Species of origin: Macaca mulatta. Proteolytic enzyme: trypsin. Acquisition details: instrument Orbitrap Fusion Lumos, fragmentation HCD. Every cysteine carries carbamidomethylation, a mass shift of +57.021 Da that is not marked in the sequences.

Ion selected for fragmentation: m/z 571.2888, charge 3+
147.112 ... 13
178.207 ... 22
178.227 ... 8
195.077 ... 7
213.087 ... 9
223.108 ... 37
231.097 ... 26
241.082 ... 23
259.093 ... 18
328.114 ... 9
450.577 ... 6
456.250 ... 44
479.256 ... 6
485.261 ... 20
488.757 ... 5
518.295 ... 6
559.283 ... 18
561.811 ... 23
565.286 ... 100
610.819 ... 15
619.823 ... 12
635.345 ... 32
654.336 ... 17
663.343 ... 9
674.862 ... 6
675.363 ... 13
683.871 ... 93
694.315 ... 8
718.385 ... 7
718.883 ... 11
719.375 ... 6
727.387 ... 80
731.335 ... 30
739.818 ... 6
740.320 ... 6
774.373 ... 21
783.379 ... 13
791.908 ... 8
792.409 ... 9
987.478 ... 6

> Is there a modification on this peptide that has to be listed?
The answer is no.

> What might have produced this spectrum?
EESPFSGRGHRPLDK - high

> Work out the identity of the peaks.
y1 147.112 | y9++ 518.295 | y10++ 561.811 | y11++ 635.345 | y12++ 683.871 | y12+++ 456.250 | y13++ 727.387 | y13+++ 485.261 | y14++ 791.908 | b2 259.093 | b14++ 783.379 | y12-H2O++ 674.862 | y12-NH3++ 675.363 | y13-H2O++ 718.385 | b2-H2O 241.082 | b3-H2O 328.114 | b14-H2O++ 774.373 | a2 231.097 | precursor-H2O+++ 565.286 | y13-H2O++ M+1 718.883 | y14++ M+1 792.409